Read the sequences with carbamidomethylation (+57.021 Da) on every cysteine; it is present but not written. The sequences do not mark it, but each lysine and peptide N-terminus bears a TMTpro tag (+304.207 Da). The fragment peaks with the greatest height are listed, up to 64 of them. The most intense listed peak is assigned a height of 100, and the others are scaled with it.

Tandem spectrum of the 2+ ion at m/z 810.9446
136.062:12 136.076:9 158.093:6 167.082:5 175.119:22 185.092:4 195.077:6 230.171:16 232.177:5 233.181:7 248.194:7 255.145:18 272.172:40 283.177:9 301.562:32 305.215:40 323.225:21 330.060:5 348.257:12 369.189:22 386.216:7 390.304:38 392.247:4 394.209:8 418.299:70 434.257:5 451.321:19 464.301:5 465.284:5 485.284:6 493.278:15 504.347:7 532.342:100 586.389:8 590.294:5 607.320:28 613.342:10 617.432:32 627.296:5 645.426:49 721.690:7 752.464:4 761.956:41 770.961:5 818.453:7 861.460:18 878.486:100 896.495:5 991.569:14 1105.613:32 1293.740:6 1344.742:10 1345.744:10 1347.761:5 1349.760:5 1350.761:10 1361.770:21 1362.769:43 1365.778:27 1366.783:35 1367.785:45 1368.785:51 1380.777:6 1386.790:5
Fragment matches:
  175.119 y1 +R
  272.172 y2 +P
  386.216 y3 +N
  485.284 y4 +V
  613.342 y5 +Q
  418.299 b1 +L
  532.342 b2 +N
  645.426 b3 +I
  158.093 y1-NH3
  255.145 y2-NH3
  369.189 y3-NH3
  878.486 y8-H3PO4
  991.569 y9-H3PO4
  1105.613 y10-H3PO4
  390.304 a1
  504.347 a2
  617.432 a3
  761.956 precursor-H3PO4^2
  305.215 cleaved tag
Candidate peptides:
1. LNIPVS(+79.97)QVNPR 99%
Modifications: phosphorylation on S6
Elemental formula: C62[13C]7H119N18[15N]2O22P
Theoretical neutral mass: 1619.8721 Da
Matched intensity: 53%
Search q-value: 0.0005

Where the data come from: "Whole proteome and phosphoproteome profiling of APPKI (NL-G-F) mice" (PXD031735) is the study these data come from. organism=Mus musculus. Sample conditions: material: brain. The protease here was trypsin. Spectra were acquired by HCD fragmentation; the instrument was Q Exactive HF.